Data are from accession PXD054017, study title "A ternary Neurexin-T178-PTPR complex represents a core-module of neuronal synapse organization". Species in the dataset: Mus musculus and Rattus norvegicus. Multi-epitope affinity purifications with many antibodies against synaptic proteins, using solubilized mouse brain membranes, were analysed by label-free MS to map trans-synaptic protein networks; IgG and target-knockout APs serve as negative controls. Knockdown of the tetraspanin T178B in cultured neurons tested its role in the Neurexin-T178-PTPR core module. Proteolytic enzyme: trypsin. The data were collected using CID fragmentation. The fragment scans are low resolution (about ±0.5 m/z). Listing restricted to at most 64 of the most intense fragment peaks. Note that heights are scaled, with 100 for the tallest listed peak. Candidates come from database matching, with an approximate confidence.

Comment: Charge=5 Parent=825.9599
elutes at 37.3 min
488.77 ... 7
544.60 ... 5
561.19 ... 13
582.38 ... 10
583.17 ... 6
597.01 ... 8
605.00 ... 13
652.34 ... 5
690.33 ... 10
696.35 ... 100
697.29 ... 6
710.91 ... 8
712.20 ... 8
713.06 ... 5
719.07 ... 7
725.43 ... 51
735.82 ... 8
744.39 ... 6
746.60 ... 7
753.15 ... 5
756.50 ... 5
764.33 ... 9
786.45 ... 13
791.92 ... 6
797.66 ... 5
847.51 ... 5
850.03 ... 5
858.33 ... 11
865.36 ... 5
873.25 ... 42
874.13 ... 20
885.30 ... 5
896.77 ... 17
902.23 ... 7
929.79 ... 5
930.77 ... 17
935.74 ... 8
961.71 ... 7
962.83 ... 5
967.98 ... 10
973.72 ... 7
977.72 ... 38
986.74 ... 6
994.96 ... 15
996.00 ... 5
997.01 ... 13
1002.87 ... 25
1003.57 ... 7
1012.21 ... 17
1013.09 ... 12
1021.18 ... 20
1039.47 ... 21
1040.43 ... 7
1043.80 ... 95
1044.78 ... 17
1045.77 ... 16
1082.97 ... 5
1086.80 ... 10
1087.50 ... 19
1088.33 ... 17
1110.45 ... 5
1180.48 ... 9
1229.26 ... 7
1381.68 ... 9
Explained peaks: 873.25 y16++, 930.77 y17++ +D, 994.96 y18++ +E, 1043.80 y19++ +P, 696.35 y19+++, 1086.80 y20++ +S, 725.43 y20+++, 764.33 b7+, 865.36 b8+ +T, 561.19 b10++ +QQ, 605.00 b11++ +S, 712.20 b13++ +DV, 977.72 b18++, 1021.18 b19++ +S, 1180.48 y22++ or a11+
Proposed peptides:
- HQPGQESTQQSDVTEDGESPEDPSGTEGQLSEEEKPEK [0.90]
Chemical formula: C166H257N47O76
Mass error: -1.4 ppm
Share of listed intensity explained: 50%
Cleavages seen: 10 of 37
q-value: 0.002
Protein match: Seipin (Bscl2, Q9Z2E9)
Species: Mus musculus
Residues whose order the peaks leave open: H1-S7, D12-V13, T14-E18, P23-K38